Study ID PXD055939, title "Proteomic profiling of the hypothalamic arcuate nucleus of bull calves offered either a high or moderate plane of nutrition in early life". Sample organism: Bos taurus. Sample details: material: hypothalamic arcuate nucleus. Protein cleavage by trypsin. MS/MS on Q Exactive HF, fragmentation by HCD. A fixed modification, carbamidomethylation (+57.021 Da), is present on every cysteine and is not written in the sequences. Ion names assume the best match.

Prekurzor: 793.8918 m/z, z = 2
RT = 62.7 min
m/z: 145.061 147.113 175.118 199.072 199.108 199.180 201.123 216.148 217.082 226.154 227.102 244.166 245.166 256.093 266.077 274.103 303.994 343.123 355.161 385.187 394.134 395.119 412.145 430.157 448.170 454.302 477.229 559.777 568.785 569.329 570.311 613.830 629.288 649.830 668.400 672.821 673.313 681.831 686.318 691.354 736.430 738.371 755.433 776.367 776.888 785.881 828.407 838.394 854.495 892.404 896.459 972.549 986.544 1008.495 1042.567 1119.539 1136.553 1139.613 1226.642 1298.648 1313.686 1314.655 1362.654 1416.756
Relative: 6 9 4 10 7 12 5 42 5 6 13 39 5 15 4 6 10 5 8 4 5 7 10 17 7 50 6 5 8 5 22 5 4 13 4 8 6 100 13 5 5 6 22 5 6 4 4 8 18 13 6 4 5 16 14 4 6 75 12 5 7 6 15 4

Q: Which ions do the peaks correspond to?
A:
1139.613 y11
454.302 y4
244.166 y2
570.311 y11²⁺
755.433 y7
854.495 y8
430.157 b5-H2O
256.093 b3-H2O
1042.567 y10
1226.642 y12
199.072 internal-SE-H2O
147.113 y1
1313.686 y13
448.170 b5
274.103 b3
145.061 b2
226.154 y2-H2O
343.123 b4-H2O
569.329 y5
217.082 internal-SE
613.830 y12²⁺
668.400 y6

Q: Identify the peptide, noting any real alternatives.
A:
  GSESSPGMVSVDPLPK | 99%

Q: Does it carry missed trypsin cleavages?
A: Zero missed sites.

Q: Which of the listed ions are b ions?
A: b2, b3 and b5.

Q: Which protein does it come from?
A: Receptor-type tyrosine-protein phosphatase-like N (PTPRN, P56722), residues 222 to 237.

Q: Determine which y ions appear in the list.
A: y1, y2, y4, y5, y6, y7, y8, y10, y11, y12 and y13.